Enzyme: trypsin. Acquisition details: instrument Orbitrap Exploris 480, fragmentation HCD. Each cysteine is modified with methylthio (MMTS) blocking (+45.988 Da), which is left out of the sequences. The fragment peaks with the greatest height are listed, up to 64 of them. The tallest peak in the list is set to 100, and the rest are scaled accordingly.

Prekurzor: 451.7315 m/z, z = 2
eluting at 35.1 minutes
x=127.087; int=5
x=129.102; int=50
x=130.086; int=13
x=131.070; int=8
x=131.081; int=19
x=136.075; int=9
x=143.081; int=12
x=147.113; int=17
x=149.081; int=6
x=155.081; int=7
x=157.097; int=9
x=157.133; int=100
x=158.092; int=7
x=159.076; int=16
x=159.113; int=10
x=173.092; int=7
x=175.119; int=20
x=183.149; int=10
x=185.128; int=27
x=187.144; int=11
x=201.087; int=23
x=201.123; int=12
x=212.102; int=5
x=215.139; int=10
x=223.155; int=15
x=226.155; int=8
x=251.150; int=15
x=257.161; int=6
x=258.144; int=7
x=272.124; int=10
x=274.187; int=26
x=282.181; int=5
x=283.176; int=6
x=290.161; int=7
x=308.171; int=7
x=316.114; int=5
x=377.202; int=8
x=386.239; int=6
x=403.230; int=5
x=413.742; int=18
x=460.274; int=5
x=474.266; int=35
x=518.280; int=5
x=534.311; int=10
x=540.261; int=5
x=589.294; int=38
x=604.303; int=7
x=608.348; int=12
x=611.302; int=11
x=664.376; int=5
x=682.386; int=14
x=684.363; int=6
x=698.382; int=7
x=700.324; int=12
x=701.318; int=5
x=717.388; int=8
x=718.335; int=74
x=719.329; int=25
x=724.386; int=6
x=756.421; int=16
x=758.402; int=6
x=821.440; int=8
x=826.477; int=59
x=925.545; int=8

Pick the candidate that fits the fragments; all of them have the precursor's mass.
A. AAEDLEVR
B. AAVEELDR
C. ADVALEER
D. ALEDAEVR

Option: D; peptide: ALEDAEVR.

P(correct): 0.99
Ion assignments: {"a2": 157.133, "y6": 718.335, "y5": 589.294, "y4": 474.266, "b2": 185.128, "y2": 274.187, "y1": 175.119, "y6-H2O": 700.324, "y1-NH3": 158.092, "y2-NH3": 257.161, "y3": 403.230, "int EDA": 316.114}